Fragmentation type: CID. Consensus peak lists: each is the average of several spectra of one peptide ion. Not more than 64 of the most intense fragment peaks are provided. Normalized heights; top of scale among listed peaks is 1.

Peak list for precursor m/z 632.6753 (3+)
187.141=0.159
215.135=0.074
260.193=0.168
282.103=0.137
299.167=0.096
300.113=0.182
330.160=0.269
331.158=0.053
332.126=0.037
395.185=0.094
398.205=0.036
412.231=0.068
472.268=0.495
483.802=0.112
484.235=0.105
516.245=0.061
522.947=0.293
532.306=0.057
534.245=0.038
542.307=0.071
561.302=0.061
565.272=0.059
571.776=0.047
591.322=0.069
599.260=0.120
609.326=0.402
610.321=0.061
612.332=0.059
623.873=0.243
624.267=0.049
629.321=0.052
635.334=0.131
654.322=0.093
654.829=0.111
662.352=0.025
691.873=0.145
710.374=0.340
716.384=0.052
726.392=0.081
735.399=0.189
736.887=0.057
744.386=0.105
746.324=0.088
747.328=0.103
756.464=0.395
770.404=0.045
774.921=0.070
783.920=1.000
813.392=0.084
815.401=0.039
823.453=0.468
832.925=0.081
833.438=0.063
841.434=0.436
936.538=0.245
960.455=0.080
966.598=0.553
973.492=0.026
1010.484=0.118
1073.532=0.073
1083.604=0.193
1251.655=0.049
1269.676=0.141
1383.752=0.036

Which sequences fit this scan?
TLDPSLGEFILTHPN[Deamidated]IK (99%)

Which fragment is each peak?
783.920,y14^2
472.268,y4
823.453,y7
841.434,y15^2
609.326,y5
710.374,y6
522.947,y14^3
330.160,b3
936.538,y8
1083.604,y9
735.399,y13^2
300.113,int. DPS
260.193,y2
187.141,a2
691.873,y12^2
1269.676,y11
282.103,int. DPS-H2O
635.334,y11^2
484.235,int. PSLGE
813.392,b8
726.392,y13-H2O^2
832.925,y15-NH3^2
960.455,b9
215.135,b2
1073.532,b10
542.307,y9^2
774.921,y14-H2O^2
412.231,y7^2
833.438,y15-NH3^2+i
610.321,y5+i
331.158,b3+i
1251.655,y11-H2O